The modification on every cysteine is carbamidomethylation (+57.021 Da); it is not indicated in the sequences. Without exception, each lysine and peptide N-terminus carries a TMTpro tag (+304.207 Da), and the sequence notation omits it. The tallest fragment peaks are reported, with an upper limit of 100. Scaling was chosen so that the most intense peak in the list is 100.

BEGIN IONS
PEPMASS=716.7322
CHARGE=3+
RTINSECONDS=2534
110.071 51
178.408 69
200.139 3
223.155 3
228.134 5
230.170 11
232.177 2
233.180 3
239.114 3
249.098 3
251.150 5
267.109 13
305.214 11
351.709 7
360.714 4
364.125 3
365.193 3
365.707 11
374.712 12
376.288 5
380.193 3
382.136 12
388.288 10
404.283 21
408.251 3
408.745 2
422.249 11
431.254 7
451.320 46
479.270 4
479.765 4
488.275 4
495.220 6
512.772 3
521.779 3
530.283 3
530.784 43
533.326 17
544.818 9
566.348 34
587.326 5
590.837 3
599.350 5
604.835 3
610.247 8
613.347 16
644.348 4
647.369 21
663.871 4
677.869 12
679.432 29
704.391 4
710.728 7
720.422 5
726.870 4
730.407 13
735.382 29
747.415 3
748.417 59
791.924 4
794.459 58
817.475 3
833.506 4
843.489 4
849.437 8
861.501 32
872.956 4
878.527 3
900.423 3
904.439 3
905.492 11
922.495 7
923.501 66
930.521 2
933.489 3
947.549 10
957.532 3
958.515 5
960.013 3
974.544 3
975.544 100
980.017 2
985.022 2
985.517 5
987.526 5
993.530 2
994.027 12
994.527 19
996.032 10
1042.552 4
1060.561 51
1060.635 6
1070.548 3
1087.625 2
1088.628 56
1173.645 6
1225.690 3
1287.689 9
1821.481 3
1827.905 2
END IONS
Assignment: VENTLNIHEDLDK
Confidence: secure, 99%
Next best: nothing close
PTMs: only the fixed ones
Calculated monoisotopic mass: 2147.1719 Da
Precursor mass error: +1.3 ppm
Backbone bonds with an ion: 12 of 12
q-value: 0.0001
Source protein: Nuclear receptor coactivator 7 (NCOA7, Q8NI08)
Observed mass: 2147.175 Da
Order not shown by the fragments: none
Matched peaks: Imm-H = 110.07; internal LN-CO = 200.14; internal IH-CO = 223.16; internal LN = 228.13; internal HE-CO = 239.11; internal HE-H2O = 249.10; internal IH = 251.15; internal HE = 267.11; cleaved tag = 305.21; internal HED-H2O = 364.13; internal NIH = 365.19; a1 = 376.29; internal IHE = 380.19; internal HED = 382.14; b1 = 404.28; y1 = 451.32; internal IHED = 495.22; y6-H2O++ = 521.78; y6++ = 530.78; b2 = 533.33; y2 = 566.35; y7++ = 587.33; b8-NH3++ = 604.84; b8++ = 613.35; y8++ = 644.35; b3 = 647.37; b9++ = 677.87; y3 = 679.43; precursor-H2O+++ = 710.73; a4 = 720.42; b10-NH3++ = 726.87; b4-H2O = 730.41; b10++ = 735.38; b4 = 748.42; b11++ = 791.92; y4 = 794.46; a5 = 833.51; b5-H2O = 843.49; b12++ = 849.44; b5 = 861.50; y12++ = 872.96; y5-H2O = 905.49; y5 = 923.50; a6 = 947.55; b6-H2O = 957.53; b6-NH3 = 958.52; b6 = 975.54; y6-H2O = 1042.55; y6 = 1060.56; a7 = 1060.64; b7 = 1088.63; y7 = 1173.65; b8 = 1225.69; y8 = 1287.69

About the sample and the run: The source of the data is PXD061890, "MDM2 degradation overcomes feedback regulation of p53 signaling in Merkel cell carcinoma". Organism: Homo sapiens. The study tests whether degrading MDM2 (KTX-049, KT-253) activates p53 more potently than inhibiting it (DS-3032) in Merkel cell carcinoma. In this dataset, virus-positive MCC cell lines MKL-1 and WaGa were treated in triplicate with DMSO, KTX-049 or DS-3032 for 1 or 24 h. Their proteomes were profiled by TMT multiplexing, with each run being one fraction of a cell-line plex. Proteolysis: trypsin. Which instrument and fragmentation? Orbitrap Fusion Lumos and HCD.